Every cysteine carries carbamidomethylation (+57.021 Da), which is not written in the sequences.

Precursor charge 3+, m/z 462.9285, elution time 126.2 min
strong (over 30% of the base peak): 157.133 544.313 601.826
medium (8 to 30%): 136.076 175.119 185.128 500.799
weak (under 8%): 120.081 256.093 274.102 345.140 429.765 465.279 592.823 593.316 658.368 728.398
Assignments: 157.133 a2 | 175.119 y1 | 185.128 b2 | 256.093 internal DSA-H2O | 274.102 internal DSA | 345.140 internal DSAA | 429.765 y7^2 | 465.279 y8^2 | 500.799 y9^2 | 544.313 y10^2 | 592.823 y11-H2O^2 | 593.316 y11-NH3^2 | 601.826 y11^2 | 658.368 y12^2 | 728.398 y6-NH3
Top hit: ALDSAALTEAIRR 99%
Bonds covered: 7 of 12
Source protein: 3-dehydroquinate synthase (aroB, Q88CV2)
Residues: 207-219
Organism: Pseudomonas putida
Residues the ladder does not order: L7-R12

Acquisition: This sample is of Pseudomonas putida KT2440 origin. The sample: strain: PaW85 (KT2440 isogenic); material: whole cells; genotype: truA deletion; medium: M9 glucose + casamino acids; time: mid-log phase. Cleaved with trypsin. Source instrument: LTQ Orbitrap XL.